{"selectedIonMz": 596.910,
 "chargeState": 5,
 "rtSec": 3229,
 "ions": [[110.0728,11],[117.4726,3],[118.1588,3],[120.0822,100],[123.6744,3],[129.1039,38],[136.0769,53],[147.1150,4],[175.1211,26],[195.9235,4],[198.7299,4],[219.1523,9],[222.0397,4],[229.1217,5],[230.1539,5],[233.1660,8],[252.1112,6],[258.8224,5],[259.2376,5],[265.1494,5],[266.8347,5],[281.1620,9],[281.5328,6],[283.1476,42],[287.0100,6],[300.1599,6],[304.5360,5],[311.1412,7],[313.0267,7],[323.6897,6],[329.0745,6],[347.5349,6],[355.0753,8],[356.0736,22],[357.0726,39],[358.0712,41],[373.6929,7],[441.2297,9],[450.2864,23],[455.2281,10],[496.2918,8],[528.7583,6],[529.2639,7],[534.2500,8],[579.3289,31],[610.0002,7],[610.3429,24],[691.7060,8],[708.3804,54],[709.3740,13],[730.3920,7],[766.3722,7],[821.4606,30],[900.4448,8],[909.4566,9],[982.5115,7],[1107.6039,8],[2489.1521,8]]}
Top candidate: FYNHPLHFVFN(deam)DTKLDAVLEEFKR
Match probability: 0.70
Also possible: FYNHPLHFVFNDTKLDAVLEEFKR picked at isotope +1 (0.20)
The 1 Da shift has two readings: isotope or deamidation.
Observed mass: 2979.514 Da
Peak identities (first sequence):
120.0822  Imm-F
708.3804  y_5
136.0769  Imm-Y
283.1476  a_2
579.3289  y_4
821.4606  y_6
175.1211  y_1
610.3429  y_10 2+
450.2864  y_3
110.0728  Imm-H
455.2281  b_7 2+
281.1620  y_4-H2O 2+
909.4566  b_7
496.2918  y_8 2+
529.2639  b_8 2+ isotope
311.1412  b_2
300.1599  internal LDA
528.7583  b_8 2+
252.1112  internal NH
229.1217  internal LD
230.1539  internal TK

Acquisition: Sample from Homo sapiens. The digest was prepared with trypsin. Fragmentation by HCD.